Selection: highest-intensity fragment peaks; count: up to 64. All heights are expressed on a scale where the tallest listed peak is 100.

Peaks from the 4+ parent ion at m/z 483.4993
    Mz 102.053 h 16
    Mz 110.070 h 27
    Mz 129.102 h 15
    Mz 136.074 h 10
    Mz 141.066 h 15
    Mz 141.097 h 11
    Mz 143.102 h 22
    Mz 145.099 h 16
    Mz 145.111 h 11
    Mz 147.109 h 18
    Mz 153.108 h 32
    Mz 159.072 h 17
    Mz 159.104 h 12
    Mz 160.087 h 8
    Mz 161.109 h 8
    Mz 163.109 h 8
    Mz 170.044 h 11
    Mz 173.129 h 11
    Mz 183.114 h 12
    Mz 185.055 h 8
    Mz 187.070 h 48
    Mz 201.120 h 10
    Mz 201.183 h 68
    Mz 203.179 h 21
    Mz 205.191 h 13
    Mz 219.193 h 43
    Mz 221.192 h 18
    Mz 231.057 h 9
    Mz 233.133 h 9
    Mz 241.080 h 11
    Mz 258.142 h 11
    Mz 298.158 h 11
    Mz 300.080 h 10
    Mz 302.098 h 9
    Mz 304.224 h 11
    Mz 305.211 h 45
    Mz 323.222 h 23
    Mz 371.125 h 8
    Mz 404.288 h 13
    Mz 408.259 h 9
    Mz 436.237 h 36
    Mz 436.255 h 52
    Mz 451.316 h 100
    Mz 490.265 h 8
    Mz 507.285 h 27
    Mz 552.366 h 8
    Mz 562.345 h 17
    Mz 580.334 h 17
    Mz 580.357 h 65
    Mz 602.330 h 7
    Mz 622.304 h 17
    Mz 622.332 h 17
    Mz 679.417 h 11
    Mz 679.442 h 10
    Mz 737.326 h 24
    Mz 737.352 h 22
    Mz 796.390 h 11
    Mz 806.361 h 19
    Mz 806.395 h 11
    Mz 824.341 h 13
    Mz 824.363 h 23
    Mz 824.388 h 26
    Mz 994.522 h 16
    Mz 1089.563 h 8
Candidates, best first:
1) [+304.2054]-MAN[+0.9840]DSIGEEVEK[+304.2054]	near certain, 99%
Elemental formula: C67[13C]14H135N19[15N]2O30S | Bonds covered: 9 of 11 | Neutral mass: 1929.968 Da | Stretches of unproven order: G7-E9
Annotated peaks: immonium E (102.053) | internal-SIG (258.142) | internal-AN[+0.9840]D (302.098) | cleaved tag (305.211) | a1 (408.259) | b1 (436.255) | y1 (451.316) | b2 (507.285) | y2-H2O (562.345) | y2 (580.357) | b3 (622.304) | y3 (679.417) | b4 (737.352) | b5-H2O (806.361) | b5 (824.388) | y6 (994.522)

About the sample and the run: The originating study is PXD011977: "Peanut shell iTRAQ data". Organism: Arachis hypogaea. Recorded for this sample: run type: fraction series; material: shell; extract: high-pH reversed-phase peptide fraction; itraq channels: mixed treatment conditions. Proteolytic enzyme: trypsin. What were the spectra measured on? TripleTOF 5600.